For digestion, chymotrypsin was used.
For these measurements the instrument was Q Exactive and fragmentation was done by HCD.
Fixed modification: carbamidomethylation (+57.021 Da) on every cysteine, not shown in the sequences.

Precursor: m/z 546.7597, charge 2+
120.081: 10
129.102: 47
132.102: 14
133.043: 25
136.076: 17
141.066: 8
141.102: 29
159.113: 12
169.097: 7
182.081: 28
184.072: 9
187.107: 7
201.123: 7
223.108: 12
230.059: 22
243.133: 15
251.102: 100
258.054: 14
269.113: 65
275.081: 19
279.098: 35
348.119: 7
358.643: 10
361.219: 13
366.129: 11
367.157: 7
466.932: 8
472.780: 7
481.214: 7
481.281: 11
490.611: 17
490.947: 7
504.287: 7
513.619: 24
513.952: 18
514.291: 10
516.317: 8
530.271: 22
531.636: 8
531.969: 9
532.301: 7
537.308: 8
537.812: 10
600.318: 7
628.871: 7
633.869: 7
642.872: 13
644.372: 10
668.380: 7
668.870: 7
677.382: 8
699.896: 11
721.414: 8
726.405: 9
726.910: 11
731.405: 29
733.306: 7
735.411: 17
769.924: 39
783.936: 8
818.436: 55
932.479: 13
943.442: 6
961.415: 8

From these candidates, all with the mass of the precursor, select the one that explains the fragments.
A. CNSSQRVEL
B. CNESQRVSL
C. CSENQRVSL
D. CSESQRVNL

Option A.

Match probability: 0.99
Peaks accounted for:
818.436: y7
731.405: y6
133.043: a1
275.081: b2
243.133: y2-H2O
132.102: y1
258.054: b2-NH3
932.479: y8
644.372: y5
358.643: b6-NH3++
961.415: b8
516.317: y4
481.214: b8++
733.306: b6
367.157: b6++